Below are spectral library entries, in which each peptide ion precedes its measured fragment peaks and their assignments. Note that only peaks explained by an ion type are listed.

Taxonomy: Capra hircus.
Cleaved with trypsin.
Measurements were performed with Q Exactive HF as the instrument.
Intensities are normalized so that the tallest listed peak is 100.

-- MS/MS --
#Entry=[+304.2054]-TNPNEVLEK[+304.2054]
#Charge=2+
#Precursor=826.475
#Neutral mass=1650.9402
# m/z|abundance|assignment
212.103|24|internal NP
305.209|21|whole tag
341.146|33|internal PNE
388.242|38|y4-NH3 2+
406.258|34|b1
440.213|18|internal PNEV
451.314|50|y1
492.304|18|a2
502.291|23|b2-H2O
503.273|24|b2-NH3
520.300|100|b2
580.360|27|y2
693.446|32|y3
731.392|12|b4
792.507|10|y4
832.440|14|a5
860.440|52|b5
942.495|10|b6-NH3
959.501|27|b6
1072.597|15|b7
1132.649|23|y7
Chance of being right: 0.99

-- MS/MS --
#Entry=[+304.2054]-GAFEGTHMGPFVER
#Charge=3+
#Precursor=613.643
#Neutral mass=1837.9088
# m/z|abundance|assignment
102.055|7|Imm-E
110.071|100|Imm-H
155.081|4|internal GP
175.119|19|y1
217.134|4|internal PF-CO
245.128|4|internal PF
287.135|3|y2-NH3
302.150|7|internal GPF
362.231|13|b1
405.272|6|a2
433.267|20|b2
502.758|4|b7 2+
552.344|5|a3
580.336|15|b3
647.352|9|y5
687.347|4|y6-NH3
704.372|34|y6
709.378|10|b4
766.400|12|b5
835.413|27|y7
839.453|7|a6
849.436|11|b6-H2O
867.447|10|b6
972.473|6|y8
1130.540|3|y10
Chance of being right: 0.99

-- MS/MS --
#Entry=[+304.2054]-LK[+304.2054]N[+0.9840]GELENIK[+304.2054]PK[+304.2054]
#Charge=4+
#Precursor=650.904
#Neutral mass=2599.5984
# m/z|abundance|assignment
274.687|8|y2 2+
305.208|45|whole tag
418.293|32|b1
425.799|10|b2 2+
451.314|100|y1
483.312|37|b3 2+
548.368|97|y2
576.344|33|b5 2+
632.886|13|b6 2+
697.408|17|b7 2+
745.427|8|b8-H2O 2+
754.430|38|b8 2+
Chance of being right: 0.99